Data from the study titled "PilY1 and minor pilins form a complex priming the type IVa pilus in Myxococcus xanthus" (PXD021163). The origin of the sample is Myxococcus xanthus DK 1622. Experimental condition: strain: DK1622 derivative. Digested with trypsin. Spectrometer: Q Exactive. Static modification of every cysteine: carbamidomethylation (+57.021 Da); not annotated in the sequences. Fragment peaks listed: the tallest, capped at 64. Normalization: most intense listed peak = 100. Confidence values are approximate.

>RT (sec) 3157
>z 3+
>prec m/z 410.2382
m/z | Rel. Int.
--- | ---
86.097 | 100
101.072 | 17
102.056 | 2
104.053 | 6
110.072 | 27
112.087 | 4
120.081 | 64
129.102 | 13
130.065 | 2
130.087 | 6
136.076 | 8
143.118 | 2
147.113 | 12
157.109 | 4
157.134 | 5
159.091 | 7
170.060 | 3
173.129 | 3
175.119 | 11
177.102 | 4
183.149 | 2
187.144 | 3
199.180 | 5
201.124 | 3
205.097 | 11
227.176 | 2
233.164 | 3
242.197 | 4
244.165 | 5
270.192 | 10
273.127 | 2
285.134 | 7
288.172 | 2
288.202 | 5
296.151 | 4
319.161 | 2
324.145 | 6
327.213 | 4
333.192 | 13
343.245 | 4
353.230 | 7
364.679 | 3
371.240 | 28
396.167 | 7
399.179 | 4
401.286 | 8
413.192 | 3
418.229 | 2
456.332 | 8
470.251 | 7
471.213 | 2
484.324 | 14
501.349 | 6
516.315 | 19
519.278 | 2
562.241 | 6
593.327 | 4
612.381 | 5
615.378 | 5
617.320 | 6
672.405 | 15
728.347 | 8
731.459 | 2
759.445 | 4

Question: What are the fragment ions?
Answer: 147.113 (y1), 333.192 (y2), 470.251 (y3), 617.320 (y4), 270.192 (b2), 371.240 (b3), 484.324 (b4), 612.381 (b5), 759.445 (b6), 129.102 (y1-H2O), 130.087 (y1-NH3), 728.347 (y5-NH3), 364.679 (y5-NH3++), 353.230 (b3-H2O), 242.197 (a2), 343.245 (a3), 456.332 (a4), 731.459 (a6), 285.134 (internal-FH), 296.151 (internal-HW-CO), 324.145 (internal-HW), 413.192 (internal-QFH), 471.213 (internal-FHW), 86.097 (immonium L/I), 101.072 (immonium Q), 110.072 (immonium H), 112.087 (immonium R-NH3), 120.081 (immonium F), 159.091 (immonium W)

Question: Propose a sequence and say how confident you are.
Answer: RITLQFHWK (0.99)

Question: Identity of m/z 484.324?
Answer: m/z 484.324 corresponds to b4, i.e. the first 4 residues (RITL), charge 1+.